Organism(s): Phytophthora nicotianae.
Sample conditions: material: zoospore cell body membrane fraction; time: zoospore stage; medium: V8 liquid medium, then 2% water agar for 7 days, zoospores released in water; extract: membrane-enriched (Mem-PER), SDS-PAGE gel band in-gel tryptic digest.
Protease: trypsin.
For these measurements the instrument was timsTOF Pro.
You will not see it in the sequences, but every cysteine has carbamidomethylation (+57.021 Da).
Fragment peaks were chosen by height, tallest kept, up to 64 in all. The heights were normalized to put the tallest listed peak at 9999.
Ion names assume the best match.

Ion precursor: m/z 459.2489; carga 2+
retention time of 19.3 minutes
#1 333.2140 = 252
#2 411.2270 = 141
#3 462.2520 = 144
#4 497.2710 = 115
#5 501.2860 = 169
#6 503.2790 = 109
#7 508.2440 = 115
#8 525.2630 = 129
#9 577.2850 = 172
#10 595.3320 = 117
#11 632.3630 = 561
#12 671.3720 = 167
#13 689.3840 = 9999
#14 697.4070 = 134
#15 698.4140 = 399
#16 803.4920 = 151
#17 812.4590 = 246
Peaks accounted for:
333.2140 y3
462.2520 y4
632.3630 y6
689.3840 y7
671.3720 y7-H2O
Likeliest peptide: DIGGLESVK, 99%
Mods: none; Molecular formula: C39H68N10O15; Monoisotopic mass: 916.4866 Da; Precursor error: -3.6 ppm; Cleavages seen: 4 of 8; Observed mass: 916.483 Da; Order not fixed by the main ion series: D1-I2, G4-L5, S7-K9